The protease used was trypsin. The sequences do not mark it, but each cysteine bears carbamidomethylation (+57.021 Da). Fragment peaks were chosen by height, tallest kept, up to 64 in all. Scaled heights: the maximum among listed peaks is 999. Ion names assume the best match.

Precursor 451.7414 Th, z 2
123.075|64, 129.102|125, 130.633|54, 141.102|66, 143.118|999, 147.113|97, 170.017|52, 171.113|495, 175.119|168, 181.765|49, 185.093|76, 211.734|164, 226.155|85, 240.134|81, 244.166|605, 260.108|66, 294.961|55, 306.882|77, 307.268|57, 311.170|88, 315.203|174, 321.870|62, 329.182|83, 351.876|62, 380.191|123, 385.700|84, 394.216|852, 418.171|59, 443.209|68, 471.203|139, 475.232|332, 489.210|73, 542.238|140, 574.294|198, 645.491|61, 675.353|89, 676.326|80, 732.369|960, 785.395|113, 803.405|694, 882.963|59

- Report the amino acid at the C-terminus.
  Residue: lysine (K).

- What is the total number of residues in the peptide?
  Residues: 9.

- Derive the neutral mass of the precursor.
  Multiplying (m/z − 1.00728) by 2 gives a neutral mass of 901.468 Da.

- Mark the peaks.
  - 147.113: y1
- 244.166: y2
- 315.203: y3
- 475.232: y4
- 675.353: y6
- 732.369: y7
- 803.405: y8
- 171.113: b2
- 329.182: b4
- 129.102: y1-H2O
- 226.155: y2-H2O
- 785.395: y8-H2O
- 311.170: b4-H2O
- 143.118: a2
- 260.108: int(VC)

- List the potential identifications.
  VAGTVCAPK - very high

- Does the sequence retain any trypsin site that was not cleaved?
  Zero missed sites.

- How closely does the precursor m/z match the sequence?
  Error in ppm: -1.0 (calculated m/z 451.7418).